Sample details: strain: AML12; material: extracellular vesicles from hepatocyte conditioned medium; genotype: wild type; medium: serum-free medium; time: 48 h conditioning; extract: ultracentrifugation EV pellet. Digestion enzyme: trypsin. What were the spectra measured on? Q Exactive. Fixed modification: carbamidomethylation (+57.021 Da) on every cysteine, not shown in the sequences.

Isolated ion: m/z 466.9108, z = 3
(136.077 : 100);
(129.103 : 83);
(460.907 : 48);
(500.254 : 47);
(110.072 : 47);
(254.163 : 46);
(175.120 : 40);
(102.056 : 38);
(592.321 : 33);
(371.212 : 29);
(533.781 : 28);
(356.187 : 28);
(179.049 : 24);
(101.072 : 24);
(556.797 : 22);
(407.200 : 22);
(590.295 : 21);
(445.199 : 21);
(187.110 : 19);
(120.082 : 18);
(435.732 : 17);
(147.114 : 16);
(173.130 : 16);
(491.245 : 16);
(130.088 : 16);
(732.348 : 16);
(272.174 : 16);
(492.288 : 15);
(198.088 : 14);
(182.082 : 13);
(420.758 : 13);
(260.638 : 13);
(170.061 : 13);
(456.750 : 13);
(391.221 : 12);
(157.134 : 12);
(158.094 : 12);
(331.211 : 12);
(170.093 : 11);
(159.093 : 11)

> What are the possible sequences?
QSALEEARQNPR, confident, 99%

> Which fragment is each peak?
101.072 (a1+); 102.056 (immonium E); 158.094 (y1-NH3+); 175.120 (y1+); 198.088 (b2-H2O+); 254.163 (y2-H2O+); 272.174 (y2+); 371.212 (y6++); 435.732 (y7++); 460.907 (p-H2O+++); 491.245 (y8-H2O++); 500.254 (y8++); 556.797 (y9++); 592.321 (y10++)

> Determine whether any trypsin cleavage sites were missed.
The peptide has 1, after R8.

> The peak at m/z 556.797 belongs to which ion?
The peak at m/z 556.797 belongs to y9++, i.e. the last 9 residues (LEEARQNPR), charge 2+.